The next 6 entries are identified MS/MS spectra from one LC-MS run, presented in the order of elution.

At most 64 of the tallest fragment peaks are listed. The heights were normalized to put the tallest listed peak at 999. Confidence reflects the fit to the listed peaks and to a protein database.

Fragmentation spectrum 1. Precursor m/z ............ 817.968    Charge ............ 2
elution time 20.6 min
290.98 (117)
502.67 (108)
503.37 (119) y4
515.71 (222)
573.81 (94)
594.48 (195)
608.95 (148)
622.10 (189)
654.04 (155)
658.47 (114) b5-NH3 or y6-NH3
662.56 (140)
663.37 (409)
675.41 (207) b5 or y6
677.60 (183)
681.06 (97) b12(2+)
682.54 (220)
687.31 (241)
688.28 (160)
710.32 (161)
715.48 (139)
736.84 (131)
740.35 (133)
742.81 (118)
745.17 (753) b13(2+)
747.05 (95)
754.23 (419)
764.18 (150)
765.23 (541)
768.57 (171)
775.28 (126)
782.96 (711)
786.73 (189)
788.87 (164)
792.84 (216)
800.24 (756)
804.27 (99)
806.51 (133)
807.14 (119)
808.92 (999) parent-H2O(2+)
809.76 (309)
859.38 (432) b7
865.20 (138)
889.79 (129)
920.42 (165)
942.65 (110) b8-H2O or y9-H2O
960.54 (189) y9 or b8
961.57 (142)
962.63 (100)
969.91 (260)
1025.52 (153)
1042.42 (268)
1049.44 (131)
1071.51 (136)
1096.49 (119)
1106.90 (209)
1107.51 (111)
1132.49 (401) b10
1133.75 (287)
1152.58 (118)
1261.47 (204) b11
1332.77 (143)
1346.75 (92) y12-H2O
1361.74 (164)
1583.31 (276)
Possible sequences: {"NRLKYALTGDEVKK": 0.99}
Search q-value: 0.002
Neutral mass: 1633.921 Da

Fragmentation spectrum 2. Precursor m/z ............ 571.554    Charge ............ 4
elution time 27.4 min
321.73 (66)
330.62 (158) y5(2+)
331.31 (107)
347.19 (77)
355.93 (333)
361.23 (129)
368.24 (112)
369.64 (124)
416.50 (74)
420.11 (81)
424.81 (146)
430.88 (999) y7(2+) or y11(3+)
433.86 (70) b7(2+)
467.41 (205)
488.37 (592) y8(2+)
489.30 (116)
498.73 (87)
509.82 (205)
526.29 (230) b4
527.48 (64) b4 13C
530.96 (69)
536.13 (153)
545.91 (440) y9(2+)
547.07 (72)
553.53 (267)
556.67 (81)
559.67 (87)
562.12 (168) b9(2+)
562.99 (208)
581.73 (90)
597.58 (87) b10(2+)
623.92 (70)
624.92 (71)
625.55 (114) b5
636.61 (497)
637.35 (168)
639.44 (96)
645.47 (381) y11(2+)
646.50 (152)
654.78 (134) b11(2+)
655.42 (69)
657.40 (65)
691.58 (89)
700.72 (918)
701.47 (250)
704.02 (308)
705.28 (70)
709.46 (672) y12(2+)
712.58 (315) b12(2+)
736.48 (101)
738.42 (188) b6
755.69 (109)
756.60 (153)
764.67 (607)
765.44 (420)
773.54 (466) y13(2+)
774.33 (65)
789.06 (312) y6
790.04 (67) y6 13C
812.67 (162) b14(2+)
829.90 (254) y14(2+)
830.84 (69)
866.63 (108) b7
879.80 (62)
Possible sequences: {"RKIQVLQQQADDAEERAER": 0.99}
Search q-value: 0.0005
Neutral mass: 2282.187 Da

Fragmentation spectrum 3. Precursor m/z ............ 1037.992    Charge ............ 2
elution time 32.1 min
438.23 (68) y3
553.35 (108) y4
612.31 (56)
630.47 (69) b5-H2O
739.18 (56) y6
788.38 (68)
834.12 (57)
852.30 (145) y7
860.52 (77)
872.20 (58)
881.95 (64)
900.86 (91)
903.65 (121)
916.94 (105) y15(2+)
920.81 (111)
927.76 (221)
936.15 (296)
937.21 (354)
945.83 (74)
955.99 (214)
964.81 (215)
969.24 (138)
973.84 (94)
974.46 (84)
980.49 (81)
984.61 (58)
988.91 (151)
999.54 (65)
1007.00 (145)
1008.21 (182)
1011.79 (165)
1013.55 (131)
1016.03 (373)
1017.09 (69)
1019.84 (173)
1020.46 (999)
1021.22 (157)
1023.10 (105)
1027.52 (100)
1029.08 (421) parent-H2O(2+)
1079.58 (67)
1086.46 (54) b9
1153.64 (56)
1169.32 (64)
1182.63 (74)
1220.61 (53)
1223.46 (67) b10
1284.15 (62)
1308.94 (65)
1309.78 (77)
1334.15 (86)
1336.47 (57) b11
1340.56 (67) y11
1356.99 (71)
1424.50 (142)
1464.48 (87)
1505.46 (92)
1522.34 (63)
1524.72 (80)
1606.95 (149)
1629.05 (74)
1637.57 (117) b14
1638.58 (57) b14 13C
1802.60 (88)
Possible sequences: {"ELNKYSTHLHLADDC[+57.0215]MK": 0.99}
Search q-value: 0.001
Species: Homo sapiens
Neutral mass: 2073.969 Da

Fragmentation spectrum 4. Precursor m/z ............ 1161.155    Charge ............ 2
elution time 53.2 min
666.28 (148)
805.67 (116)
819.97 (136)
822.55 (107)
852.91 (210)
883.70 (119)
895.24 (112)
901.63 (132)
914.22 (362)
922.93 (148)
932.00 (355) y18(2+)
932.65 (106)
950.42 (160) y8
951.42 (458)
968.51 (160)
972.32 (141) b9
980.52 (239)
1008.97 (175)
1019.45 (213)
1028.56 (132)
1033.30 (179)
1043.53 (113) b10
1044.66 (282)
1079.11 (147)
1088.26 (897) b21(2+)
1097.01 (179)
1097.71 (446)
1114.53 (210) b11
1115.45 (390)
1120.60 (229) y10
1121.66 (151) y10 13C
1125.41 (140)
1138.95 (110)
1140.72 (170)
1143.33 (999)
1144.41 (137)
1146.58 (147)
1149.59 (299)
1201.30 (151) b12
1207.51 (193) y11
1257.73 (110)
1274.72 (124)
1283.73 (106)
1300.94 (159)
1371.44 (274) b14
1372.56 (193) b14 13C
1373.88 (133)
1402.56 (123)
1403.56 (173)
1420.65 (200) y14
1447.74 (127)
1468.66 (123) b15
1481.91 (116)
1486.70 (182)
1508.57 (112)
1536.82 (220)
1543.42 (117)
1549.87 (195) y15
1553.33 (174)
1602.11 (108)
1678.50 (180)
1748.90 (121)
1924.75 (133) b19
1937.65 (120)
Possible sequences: {"TLEDGKKEAAASGLPLMVIIHK": 0.99}
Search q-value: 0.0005
Species: Homo sapiens
Neutral mass: 2320.295 Da

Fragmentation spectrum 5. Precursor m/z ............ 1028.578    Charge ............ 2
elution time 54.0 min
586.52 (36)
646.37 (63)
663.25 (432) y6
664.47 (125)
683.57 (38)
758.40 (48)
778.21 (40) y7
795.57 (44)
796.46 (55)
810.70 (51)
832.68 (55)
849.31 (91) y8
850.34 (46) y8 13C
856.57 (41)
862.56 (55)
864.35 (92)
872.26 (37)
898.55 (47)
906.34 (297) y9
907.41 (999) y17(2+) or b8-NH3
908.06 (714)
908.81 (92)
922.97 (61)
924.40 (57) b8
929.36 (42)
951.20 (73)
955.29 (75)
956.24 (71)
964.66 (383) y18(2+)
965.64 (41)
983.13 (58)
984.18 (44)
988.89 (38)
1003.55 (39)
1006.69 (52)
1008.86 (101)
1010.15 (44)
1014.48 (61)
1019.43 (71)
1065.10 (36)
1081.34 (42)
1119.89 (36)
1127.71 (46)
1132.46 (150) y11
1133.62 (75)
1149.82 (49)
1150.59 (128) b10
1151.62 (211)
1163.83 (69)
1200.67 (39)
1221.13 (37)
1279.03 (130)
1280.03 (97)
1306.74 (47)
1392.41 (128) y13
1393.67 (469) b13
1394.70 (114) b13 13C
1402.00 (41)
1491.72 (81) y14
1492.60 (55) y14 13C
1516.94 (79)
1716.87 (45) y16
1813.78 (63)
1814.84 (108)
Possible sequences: {"KNPPKVLFLLGADGGC[+57.0215]ITR": 0.99}
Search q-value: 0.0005
Species: Homo sapiens
Neutral mass: 2055.141 Da

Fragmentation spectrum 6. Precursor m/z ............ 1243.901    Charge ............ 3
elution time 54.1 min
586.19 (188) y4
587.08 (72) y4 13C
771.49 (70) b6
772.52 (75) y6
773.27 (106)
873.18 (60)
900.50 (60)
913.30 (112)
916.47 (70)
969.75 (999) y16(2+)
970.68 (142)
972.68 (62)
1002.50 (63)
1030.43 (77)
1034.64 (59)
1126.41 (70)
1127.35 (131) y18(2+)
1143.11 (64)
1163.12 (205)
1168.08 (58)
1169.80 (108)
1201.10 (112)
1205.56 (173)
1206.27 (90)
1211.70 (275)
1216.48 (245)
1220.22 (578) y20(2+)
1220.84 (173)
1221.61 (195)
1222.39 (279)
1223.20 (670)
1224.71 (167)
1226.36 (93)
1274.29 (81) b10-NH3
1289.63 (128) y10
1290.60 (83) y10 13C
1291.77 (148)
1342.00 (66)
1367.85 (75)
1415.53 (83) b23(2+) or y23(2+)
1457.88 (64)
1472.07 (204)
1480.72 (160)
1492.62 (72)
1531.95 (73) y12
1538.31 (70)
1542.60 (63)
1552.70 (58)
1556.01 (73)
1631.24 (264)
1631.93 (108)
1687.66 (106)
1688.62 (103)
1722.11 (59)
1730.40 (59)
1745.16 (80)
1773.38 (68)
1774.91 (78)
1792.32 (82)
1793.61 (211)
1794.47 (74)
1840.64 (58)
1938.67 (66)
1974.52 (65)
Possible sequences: {"KPEDWDEEM[+15.9949]DGEWEPPVIQNPEYKGEWKPR": 0.85}
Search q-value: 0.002
Species: Homo sapiens
Neutral mass: 3728.681 Da

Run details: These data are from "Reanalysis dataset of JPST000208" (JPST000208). This one is from Homo sapiens. SILAC-labelled cell lysates (SW480 light, SW620 heavy) mixed, digested, separated by strong cation exchange fractionation followed by reversed-phase nanoLC-MS/MS with CID on an LTQ Orbitrap Velos. Experimental condition: material: cultured cells; health: colorectal cancer; mixed cell lines: SW480 (non-metastatic) and SW620 (metastatic). Proteolytic enzyme: trypsin. These spectra were measured on LTQ Orbitrap Velos. Fragment tolerance: 0.5 m/z.